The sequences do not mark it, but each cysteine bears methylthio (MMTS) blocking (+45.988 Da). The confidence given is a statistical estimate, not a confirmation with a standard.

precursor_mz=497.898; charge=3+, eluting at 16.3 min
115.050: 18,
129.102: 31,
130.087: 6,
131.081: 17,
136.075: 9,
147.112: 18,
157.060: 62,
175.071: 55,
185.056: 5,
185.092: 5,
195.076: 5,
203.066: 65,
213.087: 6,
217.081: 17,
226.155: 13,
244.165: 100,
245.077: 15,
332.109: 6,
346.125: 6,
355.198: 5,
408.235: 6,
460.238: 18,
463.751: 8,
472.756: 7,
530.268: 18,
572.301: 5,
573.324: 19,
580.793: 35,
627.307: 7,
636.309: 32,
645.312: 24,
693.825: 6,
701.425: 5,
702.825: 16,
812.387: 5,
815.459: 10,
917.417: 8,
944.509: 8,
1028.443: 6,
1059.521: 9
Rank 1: ESDTDDKQPTDLK
Certainty: very strong, 99%
Modifications: none
Chemical formula: C60H98N16O28
Backbone bonds with an ion: 6 of 12
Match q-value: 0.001
Stretches of unproven order: E1-S2, D6-Q8, P9-L12
Labelled peaks:
115.050: 18 = unknown,
129.102: 31 = y1-H2O,
130.087: 6 = y1-NH3,
131.081: 17 = unknown,
136.075: 9 = unknown,
147.112: 18 = y1,
157.060: 62 = unknown,
175.071: 55 = unknown,
185.056: 5 = unknown,
185.092: 5 = unknown,
195.076: 5 = unknown,
203.066: 65 = unknown,
213.087: 6 = unknown,
217.081: 17 = b2,
226.155: 13 = unknown,
244.165: 100 = unknown,
245.077: 15 = unknown,
332.109: 6 = b3,
346.125: 6 = unknown,
355.198: 5 = unknown,
408.235: 6 = unknown,
460.238: 18 = unknown,
463.751: 8 = y8-H2O^2,
472.756: 7 = y8^2,
530.268: 18 = y9^2,
572.301: 5 = unknown,
573.324: 19 = y5,
580.793: 35 = y10^2,
627.307: 7 = unknown,
636.309: 32 = unknown,
645.312: 24 = unknown,
693.825: 6 = unknown,
701.425: 5 = unknown,
702.825: 16 = unknown,
812.387: 5 = unknown,
815.459: 10 = unknown,
917.417: 8 = unknown,
944.509: 8 = y8,
1028.443: 6 = unknown,
1059.521: 9 = y9

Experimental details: Proteins were proteolysed with trypsin. Instrument: Orbitrap Exploris 480, HCD.